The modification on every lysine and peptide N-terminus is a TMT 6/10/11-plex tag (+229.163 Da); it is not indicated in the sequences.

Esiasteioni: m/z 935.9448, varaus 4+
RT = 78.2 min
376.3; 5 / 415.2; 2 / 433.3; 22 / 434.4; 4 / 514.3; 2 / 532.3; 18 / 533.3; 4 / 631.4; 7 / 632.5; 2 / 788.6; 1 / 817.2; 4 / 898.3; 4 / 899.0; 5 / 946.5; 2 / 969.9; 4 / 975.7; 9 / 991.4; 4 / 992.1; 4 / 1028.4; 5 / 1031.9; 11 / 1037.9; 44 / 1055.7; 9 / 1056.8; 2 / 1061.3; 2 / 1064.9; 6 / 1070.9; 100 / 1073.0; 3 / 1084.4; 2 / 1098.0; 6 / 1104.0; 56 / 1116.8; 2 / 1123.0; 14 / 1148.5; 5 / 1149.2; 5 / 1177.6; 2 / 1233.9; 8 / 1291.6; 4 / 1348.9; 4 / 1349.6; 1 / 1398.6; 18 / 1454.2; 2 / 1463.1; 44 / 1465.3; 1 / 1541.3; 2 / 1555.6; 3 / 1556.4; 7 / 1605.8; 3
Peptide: GGAFDGTMNGPFGHGYGEGAGEGIDDVEWVVGK 99%
Modifications: only the fixed ones; Monoisotopic mass: 3739.7619 Da; Share of listed intensity explained: 22%; Bonds covered: 11 of 32; Source protein: EH domain-containing protein 1 (EHD1, Q9H4M9); Residues: 411-443; Protein's organism: Homo sapiens
Peaks accounted for:
- 376.3: y1
- 433.3: y2
- 434.4: y2 13C
- 532.3: y3
- 533.3: y3 13C
- 631.4: y4
- 632.5: y4 13C
- 898.3: b16(2+)
- 946.5: y6
- 991.4: b18(2+)
- 1055.7: b20(2+)
- 1148.5: b22(2+)
- 1233.9: b24(2+)
- 1348.9: b26(2+)
- 1555.6: b29(2+)

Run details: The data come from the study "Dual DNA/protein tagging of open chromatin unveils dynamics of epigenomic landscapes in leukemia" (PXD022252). Biological source: Homo sapiens. The proteins were cleaved with trypsin. Spectra from LTQ Orbitrap, fragmentation method CID. Fragment m/z values are accurate only to about 0.5.